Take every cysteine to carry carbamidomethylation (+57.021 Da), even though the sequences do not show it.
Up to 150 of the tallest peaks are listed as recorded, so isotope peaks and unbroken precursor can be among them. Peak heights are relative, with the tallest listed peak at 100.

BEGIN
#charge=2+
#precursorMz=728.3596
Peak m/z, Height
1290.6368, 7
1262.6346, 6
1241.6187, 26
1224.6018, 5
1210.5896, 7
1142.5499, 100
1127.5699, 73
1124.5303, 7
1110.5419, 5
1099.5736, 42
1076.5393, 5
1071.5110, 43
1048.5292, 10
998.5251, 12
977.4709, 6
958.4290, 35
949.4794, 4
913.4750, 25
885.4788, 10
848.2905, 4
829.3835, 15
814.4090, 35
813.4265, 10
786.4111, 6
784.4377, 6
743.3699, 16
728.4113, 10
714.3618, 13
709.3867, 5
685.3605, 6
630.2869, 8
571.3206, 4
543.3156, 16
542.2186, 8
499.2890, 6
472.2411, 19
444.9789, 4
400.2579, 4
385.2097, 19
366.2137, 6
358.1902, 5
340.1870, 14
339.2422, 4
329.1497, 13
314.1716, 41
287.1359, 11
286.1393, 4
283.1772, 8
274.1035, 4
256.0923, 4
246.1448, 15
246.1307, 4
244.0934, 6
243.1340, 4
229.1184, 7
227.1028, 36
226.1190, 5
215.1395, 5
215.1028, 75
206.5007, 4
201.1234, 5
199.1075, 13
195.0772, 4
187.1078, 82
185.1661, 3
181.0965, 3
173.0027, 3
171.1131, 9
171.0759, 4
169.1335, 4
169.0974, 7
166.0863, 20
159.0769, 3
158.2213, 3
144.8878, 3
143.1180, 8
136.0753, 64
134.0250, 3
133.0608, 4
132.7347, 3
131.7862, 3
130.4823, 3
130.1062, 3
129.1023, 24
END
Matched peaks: 166.0863: y1 +F; 329.1497: y2 +Y; 829.3835: y6; 958.4290: y7 +E; 1071.5110: y8 +I; 1142.5499: y9 +A; 1241.6187: y10 +V; 215.1028: b2 +DV; 314.1716: b3 +V; 385.2097: b4 +A; 998.5251: b9; 1127.5699: b10 +E; 1290.6368: b11 +Y; 1124.5303: y9-H2O; 1110.5419: b10-NH3; 187.1078: a2; 1099.5736: a10; 1262.6346: a11; 143.1180: internal VA-CO; 171.1131: internal VA; 215.1395: internal IE-CO; 243.1340: internal IE; 244.0934: internal NE; 136.0753: imm(Y)
Proposed peptides:
- DVVAIERTNEYF, probability 99%
PTMs: none | Formula: C65H98N16O22 | Explained intensity: 60% | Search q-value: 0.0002 | Species: Caenorhabditis elegans | Residues whose order the peaks leave open: D1-V2, R7-N9

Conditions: The sample material stems from Caenorhabditis elegans. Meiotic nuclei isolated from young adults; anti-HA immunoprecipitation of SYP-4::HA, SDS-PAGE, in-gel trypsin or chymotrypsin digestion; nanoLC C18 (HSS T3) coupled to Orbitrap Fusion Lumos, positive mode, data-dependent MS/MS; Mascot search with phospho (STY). Sample details: strain: syp-4::ha(ie29); gfp::cosa-1(meIs8); genotype: HA-tagged SYP-4, GFP-tagged COSA-1; material: meiotic nuclei from germline; time: young adult (48 hours after L1); medium: peptone-enriched nematode growth medium with E. coli OP50; treatment: bait: anti-HA antibody (SYP-4::HA); extract: anti-HA immunoprecipitation, in-gel digestion. Enzymatic digestion was performed using chymotrypsin.